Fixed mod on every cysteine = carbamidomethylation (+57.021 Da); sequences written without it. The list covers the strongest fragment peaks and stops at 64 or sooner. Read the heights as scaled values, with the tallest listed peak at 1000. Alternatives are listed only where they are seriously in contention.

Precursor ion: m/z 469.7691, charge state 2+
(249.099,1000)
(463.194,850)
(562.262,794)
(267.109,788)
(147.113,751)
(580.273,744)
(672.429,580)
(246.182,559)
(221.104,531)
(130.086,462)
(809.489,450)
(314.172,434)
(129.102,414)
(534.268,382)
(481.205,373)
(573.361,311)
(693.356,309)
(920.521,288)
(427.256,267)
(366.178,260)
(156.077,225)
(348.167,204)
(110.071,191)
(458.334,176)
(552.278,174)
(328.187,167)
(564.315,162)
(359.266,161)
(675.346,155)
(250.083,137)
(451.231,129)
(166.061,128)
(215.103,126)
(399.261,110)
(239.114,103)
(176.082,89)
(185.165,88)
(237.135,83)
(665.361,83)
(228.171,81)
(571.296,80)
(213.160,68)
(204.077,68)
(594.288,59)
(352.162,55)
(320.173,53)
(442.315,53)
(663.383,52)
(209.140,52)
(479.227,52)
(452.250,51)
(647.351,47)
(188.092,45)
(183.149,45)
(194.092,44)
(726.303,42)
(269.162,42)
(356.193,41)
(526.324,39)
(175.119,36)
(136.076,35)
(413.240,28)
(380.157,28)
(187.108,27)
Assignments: 147.11 [y1+ +K]; 246.18 [y2+ +V]; 359.27 [y3+ +I]; 458.33 [y4+ +V]; 573.36 [y5+ +D]; 672.43 [y6+ +V]; 809.49 [y7+ +H]; 267.11 [b2+ +EH]; 366.18 [b3+ +V]; 481.21 [b4+ +D]; 580.27 [b5+ +V]; 693.36 [b6+ +I]; 129.10 [y1-H2O+]; 130.09 [y1-NH3+]; 228.17 [y2-H2O+]; 249.10 [b2-H2O+]; 348.17 [b3-H2O+]; 463.19 [b4-H2O+]; 562.26 [b5-H2O+]; 675.35 [b6-H2O+]; 239.11 [a2+]; 552.28 [a5+]; 665.36 [a6+]; 185.17 [int VI-CO]; 187.11 [int VD-CO]; 209.14 [int HV-CO]; 213.16 [int VI]; 215.10 [int VD]; 237.14 [int HV]; 314.17 [int VDV]; 328.19 [int DVI]; 352.16 [int HVD]; 427.26 [int VDVI]; 451.23 [int HVDV]; 110.07 [imm. H]
Assignment: EHVDVIVK
ID confidence: very strong
Modifications: none; Chemical formula: C42H71N11O13; Calculated mass: 937.5233 Da; Mass error: +0.4 ppm; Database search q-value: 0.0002; Protein: Protein RRP5 homolog (Pdcd11, Q6NS46); Species: Mus musculus; Neutral mass: 937.524 Da

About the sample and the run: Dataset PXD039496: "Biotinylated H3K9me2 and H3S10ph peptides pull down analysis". Derived from Mus musculus. Recorded for this sample: strain: EGFP-SSC cell line; material: spermatogonial stem cell lysate; treatment: H3S10ph peptide bait; time: 48 h differentiation co-culture; extract: biotin-streptavidin peptide pull-down, on-bead digest. Protease for the digest: trypsin. Instrument for these spectra: Orbitrap Fusion Lumos. Note that fragments of known charge are reported as if singly charged.